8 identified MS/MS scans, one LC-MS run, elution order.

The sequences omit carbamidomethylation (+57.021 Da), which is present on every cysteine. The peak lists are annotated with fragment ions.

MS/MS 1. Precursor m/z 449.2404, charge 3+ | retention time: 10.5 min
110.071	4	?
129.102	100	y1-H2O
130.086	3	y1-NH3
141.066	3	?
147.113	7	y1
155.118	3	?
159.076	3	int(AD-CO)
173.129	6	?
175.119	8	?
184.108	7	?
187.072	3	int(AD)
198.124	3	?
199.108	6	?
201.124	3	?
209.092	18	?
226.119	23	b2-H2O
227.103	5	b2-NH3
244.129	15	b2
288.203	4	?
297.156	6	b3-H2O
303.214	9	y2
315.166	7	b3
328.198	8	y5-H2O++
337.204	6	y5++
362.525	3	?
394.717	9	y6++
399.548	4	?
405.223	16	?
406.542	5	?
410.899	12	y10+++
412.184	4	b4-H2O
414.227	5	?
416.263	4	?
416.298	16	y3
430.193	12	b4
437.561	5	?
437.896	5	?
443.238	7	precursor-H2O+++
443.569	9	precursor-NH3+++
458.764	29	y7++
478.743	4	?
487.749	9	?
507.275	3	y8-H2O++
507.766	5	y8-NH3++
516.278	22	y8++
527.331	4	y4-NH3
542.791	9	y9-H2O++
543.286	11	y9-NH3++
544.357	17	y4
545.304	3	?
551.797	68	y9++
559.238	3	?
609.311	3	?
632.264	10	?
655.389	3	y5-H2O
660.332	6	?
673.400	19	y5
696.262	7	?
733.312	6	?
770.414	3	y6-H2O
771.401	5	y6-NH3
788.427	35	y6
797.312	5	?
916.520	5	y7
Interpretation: DKADKDEQIRK
Conf.: 99%
Organism: Homo sapiens
Residues the ladder does not order: none

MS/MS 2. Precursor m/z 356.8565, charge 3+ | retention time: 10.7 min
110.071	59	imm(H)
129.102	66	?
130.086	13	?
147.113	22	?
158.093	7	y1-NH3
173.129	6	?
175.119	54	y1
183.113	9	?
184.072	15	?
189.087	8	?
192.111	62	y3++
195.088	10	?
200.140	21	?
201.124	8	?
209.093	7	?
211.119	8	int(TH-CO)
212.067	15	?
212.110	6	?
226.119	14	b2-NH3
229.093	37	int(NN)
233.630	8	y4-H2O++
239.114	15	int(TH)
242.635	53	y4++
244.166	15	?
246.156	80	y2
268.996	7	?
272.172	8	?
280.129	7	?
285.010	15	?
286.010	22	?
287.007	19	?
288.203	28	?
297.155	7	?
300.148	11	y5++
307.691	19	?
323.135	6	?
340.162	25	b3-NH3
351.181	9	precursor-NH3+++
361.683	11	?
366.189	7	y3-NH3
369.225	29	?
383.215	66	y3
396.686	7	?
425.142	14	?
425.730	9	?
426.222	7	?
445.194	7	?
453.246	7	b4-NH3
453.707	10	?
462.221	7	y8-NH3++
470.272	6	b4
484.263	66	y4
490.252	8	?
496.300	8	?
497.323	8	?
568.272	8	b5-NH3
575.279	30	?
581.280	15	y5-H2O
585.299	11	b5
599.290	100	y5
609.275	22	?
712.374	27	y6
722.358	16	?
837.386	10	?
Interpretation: KNNIDTHAR
Conf.: 99%
Organism: Homo sapiens
Residues the ladder does not order: K1-N3

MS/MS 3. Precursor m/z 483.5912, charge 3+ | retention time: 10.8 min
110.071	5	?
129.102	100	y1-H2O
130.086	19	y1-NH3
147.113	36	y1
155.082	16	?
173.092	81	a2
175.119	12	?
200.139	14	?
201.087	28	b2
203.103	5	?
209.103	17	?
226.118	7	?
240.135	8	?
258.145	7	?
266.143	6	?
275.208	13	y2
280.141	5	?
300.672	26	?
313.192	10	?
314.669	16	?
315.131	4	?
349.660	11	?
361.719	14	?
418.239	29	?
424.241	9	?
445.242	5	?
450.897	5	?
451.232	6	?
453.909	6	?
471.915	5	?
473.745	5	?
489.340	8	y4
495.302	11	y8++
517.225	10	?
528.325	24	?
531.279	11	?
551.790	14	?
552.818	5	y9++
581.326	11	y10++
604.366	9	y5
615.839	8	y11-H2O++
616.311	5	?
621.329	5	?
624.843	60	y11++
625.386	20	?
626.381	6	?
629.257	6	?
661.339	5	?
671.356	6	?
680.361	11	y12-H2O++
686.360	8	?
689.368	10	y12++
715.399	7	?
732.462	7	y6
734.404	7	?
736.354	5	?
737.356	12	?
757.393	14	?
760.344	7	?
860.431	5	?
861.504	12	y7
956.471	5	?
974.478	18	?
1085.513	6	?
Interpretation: AESGDKEKDTLKK
Conf.: 99%
Organism: Homo sapiens
Residues the ladder does not order: T10-L11

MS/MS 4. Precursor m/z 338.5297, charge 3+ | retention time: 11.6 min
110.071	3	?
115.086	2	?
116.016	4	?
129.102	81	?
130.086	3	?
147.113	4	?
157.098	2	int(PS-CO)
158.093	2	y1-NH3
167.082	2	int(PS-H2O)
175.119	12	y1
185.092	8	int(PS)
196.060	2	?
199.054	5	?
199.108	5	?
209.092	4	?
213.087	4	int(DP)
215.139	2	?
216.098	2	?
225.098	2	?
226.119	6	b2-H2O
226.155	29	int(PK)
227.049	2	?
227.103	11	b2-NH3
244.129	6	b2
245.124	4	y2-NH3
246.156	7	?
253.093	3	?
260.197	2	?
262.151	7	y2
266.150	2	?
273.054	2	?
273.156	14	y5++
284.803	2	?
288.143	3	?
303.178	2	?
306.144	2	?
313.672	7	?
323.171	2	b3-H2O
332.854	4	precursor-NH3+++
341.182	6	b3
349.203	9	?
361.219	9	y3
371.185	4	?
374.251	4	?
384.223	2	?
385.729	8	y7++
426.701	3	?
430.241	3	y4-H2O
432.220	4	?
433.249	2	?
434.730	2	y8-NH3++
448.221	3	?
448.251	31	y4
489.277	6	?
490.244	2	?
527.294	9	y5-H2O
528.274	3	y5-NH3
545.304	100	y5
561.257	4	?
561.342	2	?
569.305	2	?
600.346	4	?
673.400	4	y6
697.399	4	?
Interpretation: KDPKPSVSR
Conf.: 99%
Organism: Homo sapiens
Residues the ladder does not order: K1-D2

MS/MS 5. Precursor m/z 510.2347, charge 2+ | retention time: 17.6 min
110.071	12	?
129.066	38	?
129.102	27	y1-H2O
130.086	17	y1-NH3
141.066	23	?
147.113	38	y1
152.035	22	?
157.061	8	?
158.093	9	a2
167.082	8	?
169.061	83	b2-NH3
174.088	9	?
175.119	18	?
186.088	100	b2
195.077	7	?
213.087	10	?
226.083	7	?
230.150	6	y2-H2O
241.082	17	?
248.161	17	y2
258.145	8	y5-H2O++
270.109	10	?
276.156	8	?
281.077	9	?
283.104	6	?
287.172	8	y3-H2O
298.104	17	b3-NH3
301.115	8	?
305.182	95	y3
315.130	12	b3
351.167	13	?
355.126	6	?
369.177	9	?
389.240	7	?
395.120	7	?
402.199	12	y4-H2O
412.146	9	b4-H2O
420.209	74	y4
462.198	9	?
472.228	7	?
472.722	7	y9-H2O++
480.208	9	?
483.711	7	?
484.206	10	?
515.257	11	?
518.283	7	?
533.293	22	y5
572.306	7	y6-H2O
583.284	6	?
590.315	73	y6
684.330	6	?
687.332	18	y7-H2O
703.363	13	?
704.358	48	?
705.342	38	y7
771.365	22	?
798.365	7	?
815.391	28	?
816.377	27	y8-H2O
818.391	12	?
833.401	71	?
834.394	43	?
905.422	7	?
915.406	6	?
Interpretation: GQEN[+0.9840]GLDGTK
Conf.: 95%
Organism: Homo sapiens
Residues the ladder does not order: G1-Q2

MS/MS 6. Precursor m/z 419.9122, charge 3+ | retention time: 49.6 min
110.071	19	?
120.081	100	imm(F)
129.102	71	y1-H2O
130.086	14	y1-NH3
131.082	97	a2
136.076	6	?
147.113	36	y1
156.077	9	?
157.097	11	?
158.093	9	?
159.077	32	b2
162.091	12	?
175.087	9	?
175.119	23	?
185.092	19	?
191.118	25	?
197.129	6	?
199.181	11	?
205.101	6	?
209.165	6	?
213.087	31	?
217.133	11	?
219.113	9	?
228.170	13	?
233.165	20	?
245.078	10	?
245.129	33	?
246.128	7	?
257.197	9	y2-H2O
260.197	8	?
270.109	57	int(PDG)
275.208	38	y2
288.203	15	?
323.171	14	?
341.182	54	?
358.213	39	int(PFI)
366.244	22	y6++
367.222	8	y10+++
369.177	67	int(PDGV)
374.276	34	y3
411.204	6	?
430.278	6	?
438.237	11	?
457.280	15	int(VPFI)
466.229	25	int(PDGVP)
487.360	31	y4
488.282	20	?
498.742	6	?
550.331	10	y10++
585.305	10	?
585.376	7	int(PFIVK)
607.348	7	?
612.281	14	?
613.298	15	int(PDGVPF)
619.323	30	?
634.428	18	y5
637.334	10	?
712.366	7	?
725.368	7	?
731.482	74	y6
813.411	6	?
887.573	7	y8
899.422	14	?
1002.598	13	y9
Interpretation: SAPDGVPFIVKK
Conf.: 99%
Organism: Homo sapiens
Residues the ladder does not order: S1-A2, G5-V6

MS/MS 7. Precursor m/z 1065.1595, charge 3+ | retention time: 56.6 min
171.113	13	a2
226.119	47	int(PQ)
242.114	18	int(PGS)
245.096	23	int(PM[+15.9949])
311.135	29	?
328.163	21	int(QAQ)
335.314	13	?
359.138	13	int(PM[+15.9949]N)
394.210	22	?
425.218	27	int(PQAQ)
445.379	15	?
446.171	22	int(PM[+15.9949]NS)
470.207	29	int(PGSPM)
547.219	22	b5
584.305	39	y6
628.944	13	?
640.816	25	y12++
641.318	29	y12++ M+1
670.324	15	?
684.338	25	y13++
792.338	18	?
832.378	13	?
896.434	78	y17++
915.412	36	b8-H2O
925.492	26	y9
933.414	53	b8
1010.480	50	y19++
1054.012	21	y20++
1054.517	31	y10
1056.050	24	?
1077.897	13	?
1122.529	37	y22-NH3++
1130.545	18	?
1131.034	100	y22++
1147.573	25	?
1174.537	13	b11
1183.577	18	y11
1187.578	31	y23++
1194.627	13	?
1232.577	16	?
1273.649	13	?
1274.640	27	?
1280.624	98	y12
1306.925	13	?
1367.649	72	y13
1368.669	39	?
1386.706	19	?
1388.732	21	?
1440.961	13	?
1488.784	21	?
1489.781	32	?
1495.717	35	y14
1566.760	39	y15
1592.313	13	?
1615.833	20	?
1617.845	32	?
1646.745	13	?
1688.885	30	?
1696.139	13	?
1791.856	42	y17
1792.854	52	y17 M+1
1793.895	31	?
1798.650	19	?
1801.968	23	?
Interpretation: TPM[+15.9949]NSSWLPGSPMPQAQSPEEGQRPPAGDK
Conf.: 90%
Organism: Homo sapiens
Residues the ladder does not order: T1-S5, S6-W7, P9-G10, P12-M13, P14-Q15, G22-R24, P25-K30

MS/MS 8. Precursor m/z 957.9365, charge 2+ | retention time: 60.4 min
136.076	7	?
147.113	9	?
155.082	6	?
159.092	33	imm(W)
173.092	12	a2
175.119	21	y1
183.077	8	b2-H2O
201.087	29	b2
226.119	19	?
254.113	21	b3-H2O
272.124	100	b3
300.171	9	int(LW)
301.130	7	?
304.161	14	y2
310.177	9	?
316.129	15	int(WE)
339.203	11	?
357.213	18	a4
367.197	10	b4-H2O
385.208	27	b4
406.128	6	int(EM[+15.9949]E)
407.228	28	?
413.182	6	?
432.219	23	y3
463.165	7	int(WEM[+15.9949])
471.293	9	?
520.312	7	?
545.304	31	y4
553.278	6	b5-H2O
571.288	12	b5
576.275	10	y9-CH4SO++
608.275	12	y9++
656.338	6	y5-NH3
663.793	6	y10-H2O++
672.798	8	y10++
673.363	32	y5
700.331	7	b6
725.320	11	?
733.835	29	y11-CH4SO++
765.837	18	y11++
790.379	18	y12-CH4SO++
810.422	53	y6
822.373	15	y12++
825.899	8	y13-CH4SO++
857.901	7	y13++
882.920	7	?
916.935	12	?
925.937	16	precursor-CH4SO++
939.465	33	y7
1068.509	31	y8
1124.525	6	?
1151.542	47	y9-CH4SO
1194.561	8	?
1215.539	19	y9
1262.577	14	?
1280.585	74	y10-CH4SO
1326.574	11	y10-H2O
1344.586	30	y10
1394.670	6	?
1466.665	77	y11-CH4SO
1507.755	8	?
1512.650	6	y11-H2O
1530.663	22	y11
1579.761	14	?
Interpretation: EAALWEM[+15.9949]EEHQLQER
Conf.: 99%
Organism: Homo sapiens
Residues the ladder does not order: E1-A2

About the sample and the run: Organism(s): Homo sapiens. Recorded for this sample: clinical group: histologically normal; time: adult; material: natural killer cells; extract: SDS-PAGE gel protein fractionation; method: gel fractionation, LTQ Orbitrap Elite; fraction: 06. Enzyme used for proteolysis: trypsin. Fragmentation technique: HCD.